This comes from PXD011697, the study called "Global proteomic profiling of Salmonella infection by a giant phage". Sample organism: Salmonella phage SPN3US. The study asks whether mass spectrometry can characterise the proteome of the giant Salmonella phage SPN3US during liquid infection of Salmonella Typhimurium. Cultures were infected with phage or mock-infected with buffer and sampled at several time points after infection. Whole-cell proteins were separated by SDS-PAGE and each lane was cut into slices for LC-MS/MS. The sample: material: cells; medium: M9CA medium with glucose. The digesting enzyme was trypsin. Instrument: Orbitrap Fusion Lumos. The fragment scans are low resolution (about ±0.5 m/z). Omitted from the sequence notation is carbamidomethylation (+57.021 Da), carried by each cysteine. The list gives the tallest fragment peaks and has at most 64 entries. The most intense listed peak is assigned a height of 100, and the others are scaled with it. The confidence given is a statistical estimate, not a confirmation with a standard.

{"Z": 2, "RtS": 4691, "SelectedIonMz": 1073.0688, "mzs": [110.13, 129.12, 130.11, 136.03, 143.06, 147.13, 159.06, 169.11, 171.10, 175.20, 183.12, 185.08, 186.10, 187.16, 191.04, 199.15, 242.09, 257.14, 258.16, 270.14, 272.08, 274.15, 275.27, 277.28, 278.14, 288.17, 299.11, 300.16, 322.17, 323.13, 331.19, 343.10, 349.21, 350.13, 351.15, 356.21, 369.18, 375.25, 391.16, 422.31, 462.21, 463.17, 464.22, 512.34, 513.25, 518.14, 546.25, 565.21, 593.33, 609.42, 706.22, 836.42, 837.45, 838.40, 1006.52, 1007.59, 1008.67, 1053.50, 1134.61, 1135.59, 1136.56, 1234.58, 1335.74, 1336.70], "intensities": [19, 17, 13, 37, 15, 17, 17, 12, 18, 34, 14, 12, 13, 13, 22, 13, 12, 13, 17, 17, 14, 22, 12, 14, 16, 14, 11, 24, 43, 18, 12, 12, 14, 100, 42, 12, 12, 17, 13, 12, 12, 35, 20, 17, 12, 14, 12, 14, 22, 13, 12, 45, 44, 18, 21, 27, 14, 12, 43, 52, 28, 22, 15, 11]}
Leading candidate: YWLYNATVGAGLPINHTVR
Conf.: 0.99
Other candidates: nothing close
Modifications: none
Calculated monoisotopic mass: 2144.1167 Da
Precursor error: +3.0 ppm
Bond coverage: 9 of 18
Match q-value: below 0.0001
Measured neutral mass: 2144.123 Da
What each peak is: 110.13: imm(H) | 159.06: imm(W) | 175.20: y1+ | 257.14: y2-NH3+ | 274.15: y2+ | 322.17: a2+ | 350.13: b2+ | 375.25: y3+ | 463.17: b3+ | 512.34: y4+ | 836.42: y7+ | 1006.52: y9+ | 1134.61: y11+